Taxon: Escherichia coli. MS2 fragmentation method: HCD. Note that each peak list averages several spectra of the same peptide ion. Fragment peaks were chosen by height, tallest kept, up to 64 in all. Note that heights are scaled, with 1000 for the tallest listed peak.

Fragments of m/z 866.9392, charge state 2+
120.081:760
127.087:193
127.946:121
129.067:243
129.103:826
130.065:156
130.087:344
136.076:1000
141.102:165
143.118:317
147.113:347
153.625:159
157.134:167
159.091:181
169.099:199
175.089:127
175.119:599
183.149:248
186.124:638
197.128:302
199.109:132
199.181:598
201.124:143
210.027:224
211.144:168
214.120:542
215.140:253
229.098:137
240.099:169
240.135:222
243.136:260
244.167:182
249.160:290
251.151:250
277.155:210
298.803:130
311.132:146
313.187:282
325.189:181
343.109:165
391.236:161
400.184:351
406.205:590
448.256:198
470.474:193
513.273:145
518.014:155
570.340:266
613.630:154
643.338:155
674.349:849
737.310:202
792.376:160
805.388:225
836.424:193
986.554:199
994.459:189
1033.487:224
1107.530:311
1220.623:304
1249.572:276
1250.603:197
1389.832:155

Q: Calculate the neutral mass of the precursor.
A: M = (m/z − 1.00728) × 2 = 1731.864 Da.

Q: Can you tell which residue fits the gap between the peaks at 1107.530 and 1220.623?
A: Gap: 113.093 | Match: leucine or isoleucine (L/I) | Residue mass: 113.084

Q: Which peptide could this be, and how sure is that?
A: NVDAIILSAVSEN[Deamidated]GSSR (almost certain)

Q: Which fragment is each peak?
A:
y1 175.12
y4 406.21
y7 737.31
y10 994.46
y11 1107.53
y12 1220.62
b2 214.12
b4 400.18
b5 513.27
b3-H2O 311.13
a2 186.12

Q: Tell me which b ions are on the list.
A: b2, b4 and b5.

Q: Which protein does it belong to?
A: ABC transporter periplasmic-binding protein YphF (yphF, P77269), residues 87 to 103.

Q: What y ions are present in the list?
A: y1, y4, y7, y10, y11 and y12.